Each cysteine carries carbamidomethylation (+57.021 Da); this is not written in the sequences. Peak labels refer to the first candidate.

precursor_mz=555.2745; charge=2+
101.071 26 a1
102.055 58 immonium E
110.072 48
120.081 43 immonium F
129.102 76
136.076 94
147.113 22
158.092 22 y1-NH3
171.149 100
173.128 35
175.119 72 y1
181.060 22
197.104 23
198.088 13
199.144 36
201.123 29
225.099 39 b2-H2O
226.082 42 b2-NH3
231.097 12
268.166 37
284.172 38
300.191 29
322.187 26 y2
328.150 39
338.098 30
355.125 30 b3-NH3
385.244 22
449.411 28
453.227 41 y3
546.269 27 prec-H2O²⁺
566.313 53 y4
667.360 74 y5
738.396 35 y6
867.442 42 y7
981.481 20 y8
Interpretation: QNEATLMFR (near certain)
Mods: none; Formula: C47H76N14O15S; Theoretical neutral mass: 1108.5335 Da; Explained intensity: 47%; Bond coverage: 8 of 8; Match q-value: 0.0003; Organism: Equus caballus; Residues whose order the peaks leave open: none

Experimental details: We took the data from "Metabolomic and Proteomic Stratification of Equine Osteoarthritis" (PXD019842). The sample is from Equus caballus. Synovial fluid from horses with varying osteoarthritis severity was analysed by label-free proteomics, both native and after ProteoMiner depletion. The study aims to find protein markers that stratify osteoarthritis severity. Sample conditions: material: synovial fluid; extract: ProteoMiner depleted. The proteins were cleaved with trypsin. Note that the instrument was Q Exactive.